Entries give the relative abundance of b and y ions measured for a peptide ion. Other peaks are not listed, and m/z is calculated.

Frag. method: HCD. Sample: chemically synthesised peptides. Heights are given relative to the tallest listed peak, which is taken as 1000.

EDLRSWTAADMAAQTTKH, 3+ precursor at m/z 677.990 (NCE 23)
-----
156.077 (1000) "y(1)"
444.224 (250) "y(8)²⁺"
573.265 (750) "b(10)²⁺"
674.304 (250) "b(12)²⁺"
685.363 (750) "y(6)"
756.400 (750) "y(7)"
938.947 (250) "b(17)²⁺"
1145.522 (500) "b(10)"
-----

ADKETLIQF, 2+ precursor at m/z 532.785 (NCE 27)
-----
166.086 (960) "y(1)"
187.071 (300) "b(2)"
294.145 (360) "y(2)"
315.166 (50) "b(3)"
329.674 (40) "b(6)²⁺"
386.216 (80) "b(7)²⁺"
407.229 (60) "y(3)"
444.209 (100) "b(4)"
450.245 (80) "b(8)²⁺"
545.257 (130) "b(5)"
658.341 (1000) "b(6)"
771.425 (770) "b(7)"
899.483 (330) "b(8)"
-----

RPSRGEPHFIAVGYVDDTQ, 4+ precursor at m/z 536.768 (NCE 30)
-----
147.076 (620) "y(1)"
248.124 (180) "y(2)"
306.495 (30) "b(8)³⁺"
342.183 (30) "b(6)²⁺"
355.518 (160) "b(9)³⁺"
363.151 (10) "y(3)"
393.212 (150) "b(10)³⁺"
416.891 (300) "b(11)³⁺"
449.914 (50) "b(12)³⁺"
459.239 (290) "b(8)²⁺"
468.921 (260) "b(13)³⁺"
478.178 (10) "y(4)"
523.276 (30) "b(14)³⁺"
532.773 (260) "b(9)²⁺"
556.299 (10) "b(15)³⁺"
589.315 (150) "b(10)²⁺"
594.641 (60) "b(16)³⁺"
624.833 (390) "b(11)²⁺"
632.983 (40) "b(17)³⁺"
666.666 (30) "b(18)³⁺"
674.368 (240) "b(12)²⁺"
683.358 (20) "b(6)"
702.878 (1000) "b(13)²⁺"
784.410 (710) "b(14)²⁺"
833.944 (110) "b(15)²⁺"
891.458 (90) "b(16)²⁺"
948.971 (140) "b(17)²⁺"
-----

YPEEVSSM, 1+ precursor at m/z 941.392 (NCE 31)
-----
150.058 (60) "y(1)"
237.090 (60) "y(2)"
261.123 (440) "b(2)"
324.122 (80) "y(3)"
390.166 (340) "b(3)"
423.191 (80) "y(4)"
519.209 (1000) "b(4)"
618.277 (380) "b(5)"
705.309 (160) "b(6)"
778.329 (190) "y(7)"
792.341 (50) "b(7)"
-----

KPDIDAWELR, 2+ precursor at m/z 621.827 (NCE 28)
-----
175.119 (143) "y(1)"
226.155 (357) "b(2)"
288.203 (571) "y(2)"
341.182 (143) "b(3)"
454.266 (143) "b(4)"
557.780 (786) "y(9)²⁺"
569.293 (143) "b(5)"
603.325 (143) "y(4)"
674.362 (428) "y(5)"
789.389 (357) "y(6)"
902.473 (357) "y(7)"
955.452 (214) "b(8)"
1017.500 (500) "y(8)"
1114.553 (1000) "y(9)"
-----

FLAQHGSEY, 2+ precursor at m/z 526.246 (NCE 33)
-----
182.081 (510) "y(1)"
261.160 (360) "b(2)"
311.124 (10) "y(2)"
332.197 (40) "b(3)"
452.712 (10) "y(8)²⁺"
455.177 (10) "y(4)"
460.255 (20) "b(4)"
592.236 (840) "y(5)"
597.314 (60) "b(5)"
654.336 (40) "b(6)"
720.295 (70) "y(6)"
741.368 (100) "b(7)"
791.332 (1000) "y(7)"
870.410 (160) "b(8)"
904.416 (290) "y(8)"
-----

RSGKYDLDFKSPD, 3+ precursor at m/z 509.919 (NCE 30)
-----
134.045 (10) "y(1)"
231.098 (1000) "y(2)"
244.140 (10) "b(2)"
296.664 (100) "b(5)²⁺"
301.162 (20) "b(3)"
318.130 (260) "y(3)"
354.177 (490) "b(6)²⁺"
410.719 (190) "b(7)²⁺"
429.257 (220) "b(4)"
446.225 (90) "y(4)"
468.233 (260) "b(8)²⁺"
541.767 (90) "b(9)²⁺"
592.320 (120) "b(5)"
593.293 (140) "y(5)"
605.814 (270) "b(10)²⁺"
649.330 (580) "b(11)²⁺"
707.347 (150) "b(6)"
708.320 (200) "y(6)"
820.431 (30) "b(7)"
821.404 (60) "y(7)"
935.458 (100) "b(8)"
1082.526 (70) "b(9)"
-----

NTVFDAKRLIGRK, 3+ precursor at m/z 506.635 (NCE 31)
-----
147.113 (60) "y(1)"
216.098 (180) "b(2)"
315.166 (40) "b(3)"
371.756 (10) "y(6)²⁺"
471.322 (160) "y(8)²⁺"
528.835 (170) "y(9)²⁺"
586.404 (10) "y(5)"
602.370 (1000) "y(10)²⁺"
651.904 (820) "y(11)²⁺"
686.396 (10) "b(12)²⁺"
702.428 (120) "y(12)²⁺"
-----

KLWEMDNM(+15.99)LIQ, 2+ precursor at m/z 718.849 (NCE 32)
-----
147.076 (850) "y(1)"
242.186 (60) "b(2)"
260.160 (370) "y(2)"
428.266 (90) "b(3)"
459.213 (110) "b(7)²⁺"
532.731 (1000) "b(8)²⁺"
557.308 (100) "b(4)"
688.349 (100) "b(5)"
803.376 (160) "b(6)"
917.419 (510) "b(7)"
1064.454 (710) "b(8)"
1177.538 (480) "b(9)"
1290.622 (100) "b(10)"
-----

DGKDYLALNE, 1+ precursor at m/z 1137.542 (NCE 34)
-----
262.103 (130) "y(2)"
301.151 (320) "b(3)"
375.187 (50) "y(3)"
416.178 (1000) "b(4)"
579.241 (740) "b(5)"
692.325 (660) "b(6)"
722.372 (10) "y(6)"
763.362 (670) "b(7)"
876.446 (310) "b(8)"
965.494 (10) "y(8)"
990.489 (60) "b(9)"
1022.515 (20) "y(9)"
-----